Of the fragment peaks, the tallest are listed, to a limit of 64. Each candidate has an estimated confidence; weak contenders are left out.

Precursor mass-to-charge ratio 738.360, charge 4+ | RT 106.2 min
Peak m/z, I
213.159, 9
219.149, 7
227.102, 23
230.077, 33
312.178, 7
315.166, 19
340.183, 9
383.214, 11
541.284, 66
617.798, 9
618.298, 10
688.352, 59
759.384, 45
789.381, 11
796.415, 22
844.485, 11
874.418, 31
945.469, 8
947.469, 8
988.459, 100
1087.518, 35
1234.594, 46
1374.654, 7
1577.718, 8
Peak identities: {"312.178": "y2", "383.214": "y3", "541.284": "y5", "688.352": "y6", "759.384": "y7", "874.418": "y8", "988.459": "y9", "1087.518": "y10", "1234.594": "y11", "617.798": "y11++", "230.077": "b2", "1374.654": "b12", "227.102": "internal-PE", "618.298": "y11++ iso1"}
Likeliest peptide: NDPELGKYWASLGDGIFVNDAFGTAHR
Reliability: 0.90
PTMs: none; Formula: C133H192N36O41; Explained intensity: 81%; Taxon: Streptococcus mutans; Precursor neutral mass: 2949.411 Da

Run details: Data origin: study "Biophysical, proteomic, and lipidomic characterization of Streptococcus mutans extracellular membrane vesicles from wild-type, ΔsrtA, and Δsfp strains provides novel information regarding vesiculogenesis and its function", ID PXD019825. Sample from Streptococcus mutans serotype C. Sample details: material: cytoplasmic membrane; medium: Terleckyj defined medium; genotype: sfp deletion. The peptides come from proteins digested with trypsin. Spectra from Q Exactive HF.